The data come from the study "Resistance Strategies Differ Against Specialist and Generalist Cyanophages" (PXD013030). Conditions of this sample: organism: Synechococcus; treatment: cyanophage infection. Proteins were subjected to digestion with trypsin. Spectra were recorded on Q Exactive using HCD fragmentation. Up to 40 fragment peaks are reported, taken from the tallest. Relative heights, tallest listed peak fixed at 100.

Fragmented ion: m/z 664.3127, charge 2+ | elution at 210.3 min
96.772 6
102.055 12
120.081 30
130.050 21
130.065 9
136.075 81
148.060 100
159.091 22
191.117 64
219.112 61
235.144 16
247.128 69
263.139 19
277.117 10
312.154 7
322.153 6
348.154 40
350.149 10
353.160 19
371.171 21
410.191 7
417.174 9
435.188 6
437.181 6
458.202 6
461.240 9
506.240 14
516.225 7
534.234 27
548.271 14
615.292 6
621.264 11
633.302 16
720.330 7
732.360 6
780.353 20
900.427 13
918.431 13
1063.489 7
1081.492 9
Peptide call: TFDLAPSWYVE
P(correct): 0.95
Also possible: -
Mods: none | Calculated mass: 1326.6132 Da | Explained intensity: 67% | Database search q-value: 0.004 | Observed mass: 1326.611 Da | Cleavage: one end was not made by the enzyme | Stretches of unproven order: T1-A5, P6-S7
Peaks accounted for:
148.060,y1
247.128,y2
410.191,y3
780.353,y6
548.271,b5
732.360,b7
918.431,b8
1081.492,b9
130.050,y1-H2O
900.427,b8-H2O
1063.489,b9-H2O
235.144,YV-CO internal
263.139,YV internal
322.153,WY-CO internal
350.149,WY internal
353.160,PSW-H2O internal
371.171,PSW internal
437.181,SWY internal
534.234,PSWY internal
633.302,PSWYV internal
102.055,Imm-E
120.081,Imm-F
136.075,Imm-Y
159.091,Imm-W